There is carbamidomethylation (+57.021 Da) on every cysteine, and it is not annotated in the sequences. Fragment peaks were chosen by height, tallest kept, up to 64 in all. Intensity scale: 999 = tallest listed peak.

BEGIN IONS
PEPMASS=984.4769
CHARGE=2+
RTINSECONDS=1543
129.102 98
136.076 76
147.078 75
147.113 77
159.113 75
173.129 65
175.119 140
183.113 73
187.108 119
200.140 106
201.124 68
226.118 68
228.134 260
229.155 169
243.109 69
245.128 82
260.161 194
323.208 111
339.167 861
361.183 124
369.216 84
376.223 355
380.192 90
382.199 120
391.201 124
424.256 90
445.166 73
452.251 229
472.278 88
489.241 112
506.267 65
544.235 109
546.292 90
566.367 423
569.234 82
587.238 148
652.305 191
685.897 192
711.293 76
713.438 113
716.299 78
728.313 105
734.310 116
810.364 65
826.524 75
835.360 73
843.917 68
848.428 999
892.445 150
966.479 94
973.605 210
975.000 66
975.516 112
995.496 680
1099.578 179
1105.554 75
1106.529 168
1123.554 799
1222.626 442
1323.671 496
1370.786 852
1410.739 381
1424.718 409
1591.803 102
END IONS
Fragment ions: 848.43 is y7 | 1123.55 is y9 | 995.50 is y8 | 1323.67 is y11 | 1222.63 is y10 | 1424.72 is y12 | 228.13 is int. VQ | 652.31 is y5 | 1106.53 is y9-NH3 | 175.12 is y1 | 361.18 is y3 | 391.20 is int. VYQ | 187.11 is b2 | 489.24 is y4 | 544.24 is b5 | 200.14 is int. VQ-CO | 245.13 is int. FP | 136.08 is imm Y | 159.11 is a2 | 183.11 is int. TV-H2O | 445.17 is int. SDNQ | 243.11 is int. NQ | 201.12 is int. TV | 173.13 is int. TV-CO
Sequence: VSDNQTTVQFPVYQGER
Probability correct: 0.99
Elemental formula: C85H130N24O30
Explained intensity: 47%
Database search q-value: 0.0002
Cleavage: one end was not made by the enzyme
Order not shown by the fragments: V1-S2, D3-Q5, P11-V12, G15-E16

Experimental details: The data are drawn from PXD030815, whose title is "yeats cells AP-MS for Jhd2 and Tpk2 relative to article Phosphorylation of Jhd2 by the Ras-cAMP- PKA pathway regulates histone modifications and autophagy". Material from Saccharomyces cerevisiae was analysed. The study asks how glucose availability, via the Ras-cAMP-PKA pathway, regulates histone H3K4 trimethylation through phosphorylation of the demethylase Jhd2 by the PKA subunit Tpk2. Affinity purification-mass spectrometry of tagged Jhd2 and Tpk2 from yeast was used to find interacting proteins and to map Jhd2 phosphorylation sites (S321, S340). Recorded for this sample: material: affinity-purified protein complexes from cell lysate; medium: YPD rich medium; time: grown to OD600 1.0; extract: anti-FLAG or IgG bead affinity purification, on-bead trypsin digest. Cleaved with trypsin. The mass spectrometer used was Q Exactive HF, with HCD as the fragmentation method.